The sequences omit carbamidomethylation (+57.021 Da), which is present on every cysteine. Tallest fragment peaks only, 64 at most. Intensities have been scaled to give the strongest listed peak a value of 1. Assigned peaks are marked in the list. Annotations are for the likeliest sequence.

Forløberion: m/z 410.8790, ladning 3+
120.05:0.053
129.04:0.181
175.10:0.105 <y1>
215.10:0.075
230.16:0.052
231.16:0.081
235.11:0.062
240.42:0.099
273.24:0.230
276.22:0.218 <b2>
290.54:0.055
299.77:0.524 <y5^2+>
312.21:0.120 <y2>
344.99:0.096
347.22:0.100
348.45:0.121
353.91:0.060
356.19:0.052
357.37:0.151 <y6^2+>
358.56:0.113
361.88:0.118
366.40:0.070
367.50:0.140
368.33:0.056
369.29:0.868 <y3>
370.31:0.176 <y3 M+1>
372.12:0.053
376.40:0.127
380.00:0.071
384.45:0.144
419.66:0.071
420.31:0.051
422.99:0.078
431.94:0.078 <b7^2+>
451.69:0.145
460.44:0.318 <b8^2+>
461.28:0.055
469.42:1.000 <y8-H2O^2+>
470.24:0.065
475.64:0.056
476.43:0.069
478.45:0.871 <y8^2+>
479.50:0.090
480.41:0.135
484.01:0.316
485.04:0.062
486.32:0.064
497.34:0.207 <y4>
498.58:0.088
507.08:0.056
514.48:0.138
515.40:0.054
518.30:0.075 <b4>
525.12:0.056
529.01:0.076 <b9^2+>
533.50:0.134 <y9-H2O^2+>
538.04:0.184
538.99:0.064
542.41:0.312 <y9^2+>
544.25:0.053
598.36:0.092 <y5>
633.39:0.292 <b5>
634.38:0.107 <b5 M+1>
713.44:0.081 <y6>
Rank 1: FKEIDTQGHR
Match confidence: 99%
Matched intensity: 58%
Backbone bonds with an ion: 8 of 9
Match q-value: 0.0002
Source protein: Vacuolar protein sorting-associated protein 45 (VPS45, P38932)
Residues: 504-513
Measured neutral mass: 1229.615 Da

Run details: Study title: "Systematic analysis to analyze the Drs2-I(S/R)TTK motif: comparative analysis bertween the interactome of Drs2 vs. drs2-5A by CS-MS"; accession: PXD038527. The material is from Saccharomyces cerevisiae. Recorded for this sample: material: cells; treatment: DSSO crosslinking 2.5 mM; extract: GFP-Trap pull-down. Digestion protease: trypsin. Fragmentation was carried out by CID, with LTQ Orbitrap Velos as the instrument. Low-resolution MS/MS; allow 0.5 m/z on fragment masses.